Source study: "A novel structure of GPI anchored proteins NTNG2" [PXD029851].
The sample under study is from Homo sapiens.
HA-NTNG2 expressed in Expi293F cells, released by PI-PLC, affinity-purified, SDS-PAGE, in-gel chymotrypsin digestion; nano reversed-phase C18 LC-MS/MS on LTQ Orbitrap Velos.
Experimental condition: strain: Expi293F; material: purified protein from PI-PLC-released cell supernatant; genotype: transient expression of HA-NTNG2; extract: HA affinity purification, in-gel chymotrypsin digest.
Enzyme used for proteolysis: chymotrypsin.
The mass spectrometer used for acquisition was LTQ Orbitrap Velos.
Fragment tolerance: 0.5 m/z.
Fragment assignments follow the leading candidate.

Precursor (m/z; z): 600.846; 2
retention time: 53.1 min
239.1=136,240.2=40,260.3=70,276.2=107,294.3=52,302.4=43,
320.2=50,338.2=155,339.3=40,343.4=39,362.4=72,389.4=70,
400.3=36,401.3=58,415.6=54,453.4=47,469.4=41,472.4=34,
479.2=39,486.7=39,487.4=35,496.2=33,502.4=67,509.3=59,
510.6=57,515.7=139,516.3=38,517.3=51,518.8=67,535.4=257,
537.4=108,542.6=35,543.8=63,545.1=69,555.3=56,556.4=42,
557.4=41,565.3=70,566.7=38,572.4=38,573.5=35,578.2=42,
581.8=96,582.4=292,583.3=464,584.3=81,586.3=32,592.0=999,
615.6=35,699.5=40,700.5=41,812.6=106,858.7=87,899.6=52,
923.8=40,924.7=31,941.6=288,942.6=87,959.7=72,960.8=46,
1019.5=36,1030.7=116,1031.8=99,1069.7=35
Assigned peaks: precursor-H2O^2 at 592.0, b10 at 941.6, b11^2 at 535.4, y10 at 1030.7, b9 at 812.6, y8 at 858.7, y9 at 959.7, y2 at 260.3, y3 at 389.4, y4 at 502.4, y7^2 at 401.3, y9+i at 960.8, b8 at 699.5, b4 at 343.4, b5 at 400.3, b11 at 1069.7, y5 at 615.6, b7 at 586.3
ID: AVATGDALLEKL [99%]
Calculated monoisotopic mass: 1199.6762 Da
Matched intensity: 42%
Bonds covered: 9 of 11
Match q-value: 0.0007
Source protein: Galectin-3-binding protein (LGALS3BP, Q08380)
Location: 267-278
Species: Homo sapiens
Precursor neutral mass: 1199.677 Da
Order not shown by the fragments: A1-V2, D6-A7